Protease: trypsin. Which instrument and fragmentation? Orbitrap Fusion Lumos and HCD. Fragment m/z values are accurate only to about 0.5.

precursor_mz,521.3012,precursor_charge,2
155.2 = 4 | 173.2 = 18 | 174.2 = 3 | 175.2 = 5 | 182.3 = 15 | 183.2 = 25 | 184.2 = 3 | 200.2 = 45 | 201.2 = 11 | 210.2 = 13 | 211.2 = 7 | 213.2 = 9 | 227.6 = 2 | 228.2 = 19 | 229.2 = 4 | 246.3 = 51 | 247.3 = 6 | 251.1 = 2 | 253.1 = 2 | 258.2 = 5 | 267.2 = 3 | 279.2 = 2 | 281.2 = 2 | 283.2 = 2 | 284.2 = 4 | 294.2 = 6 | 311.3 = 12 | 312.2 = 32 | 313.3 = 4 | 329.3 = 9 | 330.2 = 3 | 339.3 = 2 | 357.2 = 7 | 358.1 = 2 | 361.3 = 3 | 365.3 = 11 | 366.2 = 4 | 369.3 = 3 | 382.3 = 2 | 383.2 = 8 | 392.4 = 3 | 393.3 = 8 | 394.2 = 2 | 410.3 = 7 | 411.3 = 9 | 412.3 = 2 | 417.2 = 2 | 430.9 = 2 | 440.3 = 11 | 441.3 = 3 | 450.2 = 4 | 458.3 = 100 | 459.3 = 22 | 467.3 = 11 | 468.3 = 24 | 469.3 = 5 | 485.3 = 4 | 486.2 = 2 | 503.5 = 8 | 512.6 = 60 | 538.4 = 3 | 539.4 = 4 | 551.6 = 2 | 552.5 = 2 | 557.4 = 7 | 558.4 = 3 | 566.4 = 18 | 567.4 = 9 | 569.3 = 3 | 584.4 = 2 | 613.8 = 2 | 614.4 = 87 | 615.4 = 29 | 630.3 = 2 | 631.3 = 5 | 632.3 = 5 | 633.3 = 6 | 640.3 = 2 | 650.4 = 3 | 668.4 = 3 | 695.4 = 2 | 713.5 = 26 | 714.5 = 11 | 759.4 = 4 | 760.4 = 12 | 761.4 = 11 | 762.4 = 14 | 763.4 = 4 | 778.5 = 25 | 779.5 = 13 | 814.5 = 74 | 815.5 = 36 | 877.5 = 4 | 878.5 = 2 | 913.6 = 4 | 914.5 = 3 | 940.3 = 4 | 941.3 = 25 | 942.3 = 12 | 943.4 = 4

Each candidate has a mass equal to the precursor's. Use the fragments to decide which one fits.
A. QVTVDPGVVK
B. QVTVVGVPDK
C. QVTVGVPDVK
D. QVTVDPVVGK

C, sequence QVTVGVPDVK.

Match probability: 99%
Assignments:
a2: 200.2
b2-H2O: 210.2
b2: 228.2
y2: 246.3
b3-H2O: 311.3
b3-NH3: 312.2
b3: 329.3
y3: 361.3
b4-H2O: 410.3
b4-NH3: 411.3
b4-NH3 isotope: 412.3
y4-H2O: 440.3
y4: 458.3
y4 isotope: 459.3
b5-H2O: 467.3
b5-NH3: 468.3
b5-NH3 isotope: 469.3
b5: 485.3
prec-H2O++: 512.6
y5-H2O: 539.4
y5: 557.4
y5 isotope: 558.4
b6-H2O: 566.4
b6: 584.4
y6: 614.4
y6 isotope: 615.4
y7: 713.5
y7 isotope: 714.5
b8-H2O: 778.5
y8: 814.5
y8 isotope: 815.5
b9-H2O: 877.5
y9: 913.6
y9 isotope: 914.5